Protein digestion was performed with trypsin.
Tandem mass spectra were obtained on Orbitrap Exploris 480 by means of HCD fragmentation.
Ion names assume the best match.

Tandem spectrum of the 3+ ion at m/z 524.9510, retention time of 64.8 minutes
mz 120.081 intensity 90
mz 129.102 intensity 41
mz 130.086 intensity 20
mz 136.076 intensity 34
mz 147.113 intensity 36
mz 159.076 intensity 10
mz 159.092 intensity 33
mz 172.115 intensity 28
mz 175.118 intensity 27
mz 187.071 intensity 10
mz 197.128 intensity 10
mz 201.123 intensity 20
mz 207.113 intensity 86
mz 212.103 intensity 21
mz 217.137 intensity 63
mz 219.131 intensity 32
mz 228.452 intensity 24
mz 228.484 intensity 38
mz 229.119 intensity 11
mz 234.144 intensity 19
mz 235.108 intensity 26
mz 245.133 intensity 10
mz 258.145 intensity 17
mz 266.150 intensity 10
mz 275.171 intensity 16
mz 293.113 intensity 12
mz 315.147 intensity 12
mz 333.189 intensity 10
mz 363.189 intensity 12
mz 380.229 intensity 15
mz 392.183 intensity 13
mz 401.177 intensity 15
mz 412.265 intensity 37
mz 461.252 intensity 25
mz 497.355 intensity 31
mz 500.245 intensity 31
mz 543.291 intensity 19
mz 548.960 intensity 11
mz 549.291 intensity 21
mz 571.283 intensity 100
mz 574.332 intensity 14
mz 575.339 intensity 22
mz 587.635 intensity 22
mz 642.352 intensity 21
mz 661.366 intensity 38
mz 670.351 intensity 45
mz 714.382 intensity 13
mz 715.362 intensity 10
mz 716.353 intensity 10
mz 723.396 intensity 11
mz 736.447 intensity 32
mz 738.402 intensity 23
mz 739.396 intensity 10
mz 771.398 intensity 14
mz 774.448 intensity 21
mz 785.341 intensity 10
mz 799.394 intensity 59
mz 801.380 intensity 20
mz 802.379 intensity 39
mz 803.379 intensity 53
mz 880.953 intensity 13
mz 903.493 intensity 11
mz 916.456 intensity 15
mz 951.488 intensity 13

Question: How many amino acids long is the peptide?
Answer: 13 residues long.

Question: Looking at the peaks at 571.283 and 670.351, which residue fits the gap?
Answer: Measured gap 99.068 versus residue mass 99.068: a match to valine (V).

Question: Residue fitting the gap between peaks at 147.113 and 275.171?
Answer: gap=128.058; residue=glutamine (Q); residue mass=128.059

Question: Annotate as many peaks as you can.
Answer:
147.113  y1 +K
275.171  y2 +Q
461.252  y3 +W
574.332  y4 +L
661.366  y5 +S
774.448  y6 +L
903.493  y7 +E
401.177  b3 +RDE
500.245  b4 +V
571.283  b5 +A
670.351  b6 +V
799.394  b7 +E
129.102  y1-H2O
130.086  y1-NH3
258.145  y2-NH3
642.352  y11-H2O++
543.291  a5
771.398  a7
159.092  imm(W)

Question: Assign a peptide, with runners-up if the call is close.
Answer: RDEVAVELSLWQK
Chance of being right: 99%
Probable second peptide in the scan: RLAALPNVYEVISK [z=3] - y2 234.144, b4 412.265, y5 575.339, b7 736.447, y6 738.402